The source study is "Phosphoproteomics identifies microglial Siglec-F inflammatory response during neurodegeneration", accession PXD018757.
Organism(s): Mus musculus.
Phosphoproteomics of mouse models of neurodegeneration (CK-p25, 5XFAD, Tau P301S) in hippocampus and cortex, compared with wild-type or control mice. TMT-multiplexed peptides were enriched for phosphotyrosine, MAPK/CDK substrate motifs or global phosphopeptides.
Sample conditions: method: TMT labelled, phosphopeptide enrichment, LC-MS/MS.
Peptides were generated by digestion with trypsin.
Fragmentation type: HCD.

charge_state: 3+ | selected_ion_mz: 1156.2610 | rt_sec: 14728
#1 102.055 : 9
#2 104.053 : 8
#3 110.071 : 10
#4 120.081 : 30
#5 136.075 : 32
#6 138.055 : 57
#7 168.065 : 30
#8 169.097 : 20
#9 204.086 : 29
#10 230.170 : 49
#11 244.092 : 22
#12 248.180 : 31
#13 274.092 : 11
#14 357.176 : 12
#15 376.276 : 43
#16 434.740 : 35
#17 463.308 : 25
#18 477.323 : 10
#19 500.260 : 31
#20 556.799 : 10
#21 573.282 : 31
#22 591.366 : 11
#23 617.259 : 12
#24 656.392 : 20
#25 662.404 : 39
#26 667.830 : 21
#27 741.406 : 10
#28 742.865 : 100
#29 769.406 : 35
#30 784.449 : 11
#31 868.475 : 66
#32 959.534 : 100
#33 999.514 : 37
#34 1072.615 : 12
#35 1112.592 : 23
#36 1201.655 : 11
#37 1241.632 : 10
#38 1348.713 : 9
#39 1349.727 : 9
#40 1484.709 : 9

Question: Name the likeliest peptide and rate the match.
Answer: (+229.16)-DNNPVVMLENELMYGVAFELPAEAQSK(+229.16)
Probability: 99%

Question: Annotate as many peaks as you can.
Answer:
376.276  y1
463.308  y2
591.366  y3
662.404  y4
959.534  y7
1072.615  y8
1201.655  y9
1348.713  y10
573.282  b3
769.406  b5
868.475  b6
999.514  b7
1112.592  b8
1241.632  b9
1484.709  b11
741.406  a5
169.097  int(PA)
244.092  int(EN)
357.176  int(LEN)
102.055  immonium E
104.053  immonium M
120.081  immonium F
136.075  immonium Y
230.170  cleaved tag
1349.727  y10+i

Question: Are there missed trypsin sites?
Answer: None present.

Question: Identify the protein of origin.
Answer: Pyruvate dehydrogenase E1 component subunit beta, mitochondrial (Pdhb, Q9D051), residues 193 to 219.

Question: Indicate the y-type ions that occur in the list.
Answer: y1, y2, y3, y4, y7, y8, y9 and y10.